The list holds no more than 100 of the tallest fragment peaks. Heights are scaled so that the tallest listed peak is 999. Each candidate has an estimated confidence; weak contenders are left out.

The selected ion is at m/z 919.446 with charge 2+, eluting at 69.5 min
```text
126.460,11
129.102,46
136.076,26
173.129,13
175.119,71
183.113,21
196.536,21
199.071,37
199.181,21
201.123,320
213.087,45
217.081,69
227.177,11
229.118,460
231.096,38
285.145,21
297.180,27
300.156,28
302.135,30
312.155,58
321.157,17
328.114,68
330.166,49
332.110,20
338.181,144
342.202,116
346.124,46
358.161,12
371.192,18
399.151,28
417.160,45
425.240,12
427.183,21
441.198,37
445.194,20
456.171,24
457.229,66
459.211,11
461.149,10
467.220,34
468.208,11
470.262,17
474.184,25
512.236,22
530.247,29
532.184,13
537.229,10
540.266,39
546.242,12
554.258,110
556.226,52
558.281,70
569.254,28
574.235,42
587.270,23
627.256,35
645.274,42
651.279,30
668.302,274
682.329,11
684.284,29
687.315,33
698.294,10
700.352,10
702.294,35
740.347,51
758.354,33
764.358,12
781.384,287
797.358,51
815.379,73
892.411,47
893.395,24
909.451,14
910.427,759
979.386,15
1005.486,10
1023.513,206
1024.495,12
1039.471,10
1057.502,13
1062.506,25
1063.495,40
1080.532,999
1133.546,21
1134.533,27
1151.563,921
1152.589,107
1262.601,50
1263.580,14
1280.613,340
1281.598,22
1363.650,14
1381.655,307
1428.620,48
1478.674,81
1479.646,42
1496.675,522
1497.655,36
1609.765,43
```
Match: DLIDTEAGIELNSEYR [0.99]
Modified residues: none | Formula: C78H124N20O31 | Share of listed intensity explained: 89% | Protein match: G domain-containing protein (SMACR_06945, A0A8S8ZGE2) | Location: 220-235 | Protein's organism: Sordaria macrospora
Assigned peaks: 136.076 [immonium Y]; 175.119 [y1]; 199.071 [internal DT-18]; 199.181 [internal LI-28]; 201.123 [a2]; 213.087 [internal TE-18]; 217.081 [internal DT]; 227.177 [internal LI]; 229.118 [b2]; 231.096 [internal TE]; 300.156 [internal GIE]; 302.135 [internal TEA]; 312.155 [internal IDT-18]; 321.157 [y2-17]; 328.114 [internal DTE-18]; 330.166 [internal IDT]; 338.181 [y2]; 342.202 [b3]; 346.124 [internal DTE]; 371.192 [internal EAGI]; 417.160 [internal DTEA]; 457.229 [b4]; 459.211 [internal IDTE]; 467.220 [y3]; 470.262 [internal IELN]; 537.229 [y4-17]; 540.266 [b5-18]; 554.258 [y4]; 558.281 [b5]; 651.279 [y5-17]; 668.302 [y5]; 682.329 [y12-18(2+)]; 687.315 [b6]; 740.347 [b7-18]; 758.354 [b7]; 764.358 [y6-17]; 781.384 [y6]; 797.358 [b8-18]; 815.379 [b8]; 892.411 [y7-18]; 893.395 [y7-17]; 910.427 [y7]; 1005.486 [y8-18]; 1023.513 [y8]; 1057.502 [b10]; 1062.506 [y9-18]; 1063.495 [y9-17]; 1080.532 [y9]; 1133.546 [y10-18]; 1134.533 [y10-17]; 1151.563 [y10]; 1152.589 [b11-18]; 1262.601 [y11-18]; 1263.580 [y11-17]; 1280.613 [y11]; 1363.650 [y12-18]; 1381.655 [y12]; 1478.674 [y13-18]; 1479.646 [y13-17]; 1496.675 [y13]; 1609.765 [y14]

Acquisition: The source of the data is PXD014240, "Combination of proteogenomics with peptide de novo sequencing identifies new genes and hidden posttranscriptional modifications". Organism(s): Sordaria macrospora. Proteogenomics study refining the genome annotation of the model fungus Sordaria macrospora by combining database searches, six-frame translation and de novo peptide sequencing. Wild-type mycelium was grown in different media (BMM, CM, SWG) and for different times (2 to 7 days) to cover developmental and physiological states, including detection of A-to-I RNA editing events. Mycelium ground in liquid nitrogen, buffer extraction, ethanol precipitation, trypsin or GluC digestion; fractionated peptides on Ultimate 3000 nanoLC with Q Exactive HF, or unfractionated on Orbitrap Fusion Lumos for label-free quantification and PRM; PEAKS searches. The sample: strain: R19027 (wild type); genotype: wild type; genome: PRJNA391581; material: mycelium; time: 7 days; medium: BMM liquid medium; method: trypsin digestion, pH 8. The digesting enzyme was trypsin.